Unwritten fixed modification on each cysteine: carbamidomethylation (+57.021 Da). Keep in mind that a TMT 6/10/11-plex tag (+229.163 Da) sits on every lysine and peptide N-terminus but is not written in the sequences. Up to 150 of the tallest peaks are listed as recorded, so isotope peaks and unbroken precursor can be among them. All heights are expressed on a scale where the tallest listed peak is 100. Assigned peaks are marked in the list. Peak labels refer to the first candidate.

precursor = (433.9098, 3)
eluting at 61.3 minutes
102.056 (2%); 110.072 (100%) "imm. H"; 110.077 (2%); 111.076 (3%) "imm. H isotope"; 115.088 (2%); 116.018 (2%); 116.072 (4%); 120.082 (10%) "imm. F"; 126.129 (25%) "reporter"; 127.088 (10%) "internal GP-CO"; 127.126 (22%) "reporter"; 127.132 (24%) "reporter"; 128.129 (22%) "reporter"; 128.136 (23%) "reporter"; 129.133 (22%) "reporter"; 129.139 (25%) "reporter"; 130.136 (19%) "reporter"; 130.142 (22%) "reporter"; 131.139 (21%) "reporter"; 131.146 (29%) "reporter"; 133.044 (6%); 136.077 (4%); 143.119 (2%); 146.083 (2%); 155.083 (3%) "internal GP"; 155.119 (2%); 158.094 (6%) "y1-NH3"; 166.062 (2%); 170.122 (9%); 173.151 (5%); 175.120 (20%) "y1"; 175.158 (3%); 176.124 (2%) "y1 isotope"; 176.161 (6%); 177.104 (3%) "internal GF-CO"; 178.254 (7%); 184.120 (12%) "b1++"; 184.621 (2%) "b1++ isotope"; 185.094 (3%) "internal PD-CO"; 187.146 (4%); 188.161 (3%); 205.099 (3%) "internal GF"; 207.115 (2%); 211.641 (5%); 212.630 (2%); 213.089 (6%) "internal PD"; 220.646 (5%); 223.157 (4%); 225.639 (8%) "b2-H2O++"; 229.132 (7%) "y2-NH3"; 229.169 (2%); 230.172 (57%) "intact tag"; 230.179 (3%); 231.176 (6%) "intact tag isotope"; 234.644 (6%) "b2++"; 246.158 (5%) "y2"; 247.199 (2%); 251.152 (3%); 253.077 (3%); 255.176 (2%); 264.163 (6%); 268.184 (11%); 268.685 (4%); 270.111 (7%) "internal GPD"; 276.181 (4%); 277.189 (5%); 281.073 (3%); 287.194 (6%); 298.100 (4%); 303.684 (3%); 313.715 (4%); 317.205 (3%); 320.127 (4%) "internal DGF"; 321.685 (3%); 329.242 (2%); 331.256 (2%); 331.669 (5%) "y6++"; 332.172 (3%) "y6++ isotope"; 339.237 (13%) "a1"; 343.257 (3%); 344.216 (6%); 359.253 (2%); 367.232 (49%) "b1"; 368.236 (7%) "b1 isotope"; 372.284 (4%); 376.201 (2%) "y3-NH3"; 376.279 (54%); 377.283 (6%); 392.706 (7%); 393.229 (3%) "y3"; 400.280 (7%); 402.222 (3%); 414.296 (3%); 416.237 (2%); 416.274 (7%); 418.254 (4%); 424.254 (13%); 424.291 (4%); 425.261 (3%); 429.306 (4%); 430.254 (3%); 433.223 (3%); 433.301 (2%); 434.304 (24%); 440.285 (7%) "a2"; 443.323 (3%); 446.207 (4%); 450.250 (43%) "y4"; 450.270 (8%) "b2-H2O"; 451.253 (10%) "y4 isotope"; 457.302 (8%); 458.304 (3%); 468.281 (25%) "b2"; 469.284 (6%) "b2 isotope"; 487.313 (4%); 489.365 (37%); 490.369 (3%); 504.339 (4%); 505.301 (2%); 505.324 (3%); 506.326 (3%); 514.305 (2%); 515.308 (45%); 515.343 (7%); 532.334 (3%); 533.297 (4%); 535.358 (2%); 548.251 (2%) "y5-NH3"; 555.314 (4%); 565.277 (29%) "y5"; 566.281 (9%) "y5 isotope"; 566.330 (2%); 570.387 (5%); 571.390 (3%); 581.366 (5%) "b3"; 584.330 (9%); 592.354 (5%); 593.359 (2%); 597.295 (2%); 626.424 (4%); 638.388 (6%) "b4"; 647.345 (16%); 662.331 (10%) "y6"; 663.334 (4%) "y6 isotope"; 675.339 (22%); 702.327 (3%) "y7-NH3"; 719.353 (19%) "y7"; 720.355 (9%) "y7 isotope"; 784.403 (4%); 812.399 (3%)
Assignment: HTLGPDGFAR
Probability correct: 99%
Modified residues: only the fixed ones
Chemical formula: C55[13C]4H91N16[15N]O16
Theoretical neutral mass: 1298.6934 Da
Intensity explained: 60%
Bond coverage: 9 of 9
Protein match: Uncharacterized protein (Dhaf_1151, B8G0Z5)
Organism: Desulfitobacterium hafniense
Observed mass: 1298.708 Da
Stretches of unproven order: none

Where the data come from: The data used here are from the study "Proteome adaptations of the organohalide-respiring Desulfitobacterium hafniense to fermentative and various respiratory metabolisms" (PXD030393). Sample origin: Desulfitobacterium hafniense DCB-2. Sample conditions: strain: DCB-2; material: cells; extract: OFF-Gel peptide fraction; fraction: 09. For digestion, trypsin was used. Spectra were recorded on Orbitrap Fusion Lumos using HCD fragmentation.